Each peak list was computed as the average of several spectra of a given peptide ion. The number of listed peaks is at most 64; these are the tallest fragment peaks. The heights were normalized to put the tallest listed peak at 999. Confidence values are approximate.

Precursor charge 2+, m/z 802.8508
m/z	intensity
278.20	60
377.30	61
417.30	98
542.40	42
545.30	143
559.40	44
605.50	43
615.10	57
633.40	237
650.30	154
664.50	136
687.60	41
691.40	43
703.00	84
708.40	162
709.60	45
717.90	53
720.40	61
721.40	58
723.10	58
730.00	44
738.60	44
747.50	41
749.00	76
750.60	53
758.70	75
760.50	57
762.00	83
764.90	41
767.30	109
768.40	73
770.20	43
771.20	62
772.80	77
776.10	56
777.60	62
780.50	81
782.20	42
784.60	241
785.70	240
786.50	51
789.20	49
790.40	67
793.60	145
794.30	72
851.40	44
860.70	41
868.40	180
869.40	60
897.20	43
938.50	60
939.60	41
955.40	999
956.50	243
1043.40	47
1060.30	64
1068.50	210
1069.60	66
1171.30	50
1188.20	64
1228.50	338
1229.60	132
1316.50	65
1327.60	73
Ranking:
1) YNVC[Carbamidomethyl]ISC[Carbamidomethyl]YQQNR (firm, 99%)
Formula: C66H101N21O22S2; Matched intensity: 56%; Bonds covered: 9 of 11; Source protein: SWI/SNF and RSC complexes subunit ssr1 (ssr1, O13788); Protein positions: 257-268
Peak annotations:
278.20 → b(2)
377.30 → b(3)
417.30 → y(3)
545.30 → y(4)
633.40 → b(5)-NH3
650.30 → b(5)
664.50 → y(10)++
691.40 → y(5)-NH3
708.40 → y(5)
709.60 → y(5) isotope
720.40 → b(6)-NH3
851.40 → y(6)-NH3
868.40 → y(6)
955.40 → y(7)
956.50 → y(7) isotope
1043.40 → b(8)-NH3
1060.30 → b(8)
1068.50 → y(8)
1069.60 → y(8) isotope
1228.50 → y(9)
1229.60 → y(9) isotope
1316.50 → b(10)
1327.60 → y(10)

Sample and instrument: organism=Schizosaccharomyces pombe. Frag. method: CID. Low-resolution MS/MS; allow 0.5 m/z on fragment masses.